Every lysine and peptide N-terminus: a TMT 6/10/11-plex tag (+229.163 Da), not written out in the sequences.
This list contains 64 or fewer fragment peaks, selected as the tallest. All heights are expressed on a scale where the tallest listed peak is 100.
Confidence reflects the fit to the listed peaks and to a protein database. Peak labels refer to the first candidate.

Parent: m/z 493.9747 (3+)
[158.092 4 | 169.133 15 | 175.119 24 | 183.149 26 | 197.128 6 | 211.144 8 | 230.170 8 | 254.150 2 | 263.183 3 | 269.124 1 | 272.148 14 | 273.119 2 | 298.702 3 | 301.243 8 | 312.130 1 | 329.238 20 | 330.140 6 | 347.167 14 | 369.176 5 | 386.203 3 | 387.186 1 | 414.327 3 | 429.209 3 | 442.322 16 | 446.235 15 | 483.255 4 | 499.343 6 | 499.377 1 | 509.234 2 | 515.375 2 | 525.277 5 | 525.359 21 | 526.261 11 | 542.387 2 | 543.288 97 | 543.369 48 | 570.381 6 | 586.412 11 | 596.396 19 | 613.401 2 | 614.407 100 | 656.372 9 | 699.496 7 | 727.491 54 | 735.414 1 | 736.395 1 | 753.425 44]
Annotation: 158.09 -> y1-NH3, 169.13 -> PV-CO internal, 175.12 -> y1, 183.15 -> LP-CO internal, 197.13 -> PV internal, 211.14 -> LP internal, 230.17 -> intact tag, 254.15 -> PVG internal, 272.15 -> y5(2+), 273.12 -> y2-NH3, 301.24 -> a1, 329.24 -> b1, 330.14 -> y3-NH3, 347.17 -> y3, 369.18 -> PVGD internal, 414.33 -> a2, 429.21 -> y4-NH3, 442.32 -> b2, 446.24 -> y4, 515.38 -> a3, 525.28 -> y5-H2O, 525.36 -> b3-H2O, 526.26 -> y5-NH3, 543.29 -> y5, 543.37 -> b3, 586.41 -> a4, 596.40 -> b4-H2O, 614.41 -> b4, 656.37 -> y6, 699.50 -> a5, 727.49 -> b5, 735.41 -> y7-H2O, 736.40 -> y7-NH3, 753.43 -> y7
Top hit: VITALPLPVGDR (near certain, 99%)
Mods: only the fixed ones
Elemental formula: C65[13C]4H119N16[15N]O18
Calculated mass: 1478.9024 Da
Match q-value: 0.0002
Protein match: Apolipoprotein lipid transfer particle (Apoltp, Q7KTG2)
Residues: 2603-2614
Order not shown by the fragments: G10-D11

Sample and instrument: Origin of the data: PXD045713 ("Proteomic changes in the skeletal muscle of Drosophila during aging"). Sample species: Drosophila melanogaster. The sample: run type: fraction series; strain: w1118; material: thorax (skeletal muscle), male; mixed conditions: age 1 week and 8 weeks; fraction: 9. Proteolytic enzyme: trypsin. The spectra come from Orbitrap Fusion, and fragmentation was by HCD.